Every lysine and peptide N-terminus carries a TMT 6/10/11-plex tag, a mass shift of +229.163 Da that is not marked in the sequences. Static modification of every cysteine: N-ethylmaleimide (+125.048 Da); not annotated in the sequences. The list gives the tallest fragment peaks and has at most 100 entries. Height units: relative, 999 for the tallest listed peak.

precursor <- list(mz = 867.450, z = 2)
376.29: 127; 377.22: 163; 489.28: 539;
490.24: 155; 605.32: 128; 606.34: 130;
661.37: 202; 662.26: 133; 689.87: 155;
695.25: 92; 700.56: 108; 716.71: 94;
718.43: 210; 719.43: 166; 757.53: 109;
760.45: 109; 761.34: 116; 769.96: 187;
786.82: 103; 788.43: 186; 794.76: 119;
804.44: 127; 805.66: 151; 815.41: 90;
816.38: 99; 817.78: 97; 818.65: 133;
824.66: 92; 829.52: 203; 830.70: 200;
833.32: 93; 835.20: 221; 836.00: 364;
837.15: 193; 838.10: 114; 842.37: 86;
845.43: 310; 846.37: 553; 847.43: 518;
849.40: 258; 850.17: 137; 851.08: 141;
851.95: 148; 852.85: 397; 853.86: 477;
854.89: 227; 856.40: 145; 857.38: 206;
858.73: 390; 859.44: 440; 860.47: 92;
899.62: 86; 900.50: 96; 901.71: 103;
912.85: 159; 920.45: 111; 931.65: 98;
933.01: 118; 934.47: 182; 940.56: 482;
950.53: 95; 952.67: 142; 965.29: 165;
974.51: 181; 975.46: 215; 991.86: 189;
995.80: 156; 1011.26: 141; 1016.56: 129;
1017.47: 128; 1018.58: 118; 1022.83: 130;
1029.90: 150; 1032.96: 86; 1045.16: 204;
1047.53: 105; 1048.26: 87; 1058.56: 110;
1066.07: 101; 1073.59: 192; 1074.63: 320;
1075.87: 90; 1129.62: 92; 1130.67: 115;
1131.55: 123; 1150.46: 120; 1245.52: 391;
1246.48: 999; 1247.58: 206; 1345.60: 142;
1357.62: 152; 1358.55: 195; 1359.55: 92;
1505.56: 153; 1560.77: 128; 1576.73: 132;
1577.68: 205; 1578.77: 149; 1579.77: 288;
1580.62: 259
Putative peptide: FCIQQVGDVTNR (99%)
Matched intensity: 21%
Bonds covered: 8 of 11
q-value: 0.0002
Neutral mass: 1732.885 Da
Residues whose order the peaks leave open: V9-R12
Explained peaks: b4 at 846.37, y4 at 489.28, b8 at 1245.52, parent-18^2+ at 858.73, b3 at 718.43, b4-17 at 829.52, y6 at 661.37, b6 at 1073.59, b5 at 974.51, b1 at 377.22, y4 isotope at 490.24, y11 at 1357.62, y9 at 1016.56, b2 at 605.32, b7 at 1130.67, y7 at 760.45, y10 at 1129.62

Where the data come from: Sample origin: Mus musculus. Peptides were produced with trypsin as the protease. Fragmentation by CID; spectra measured on LTQ Orbitrap Velos. Expect fragment mass errors of up to 0.5 m/z.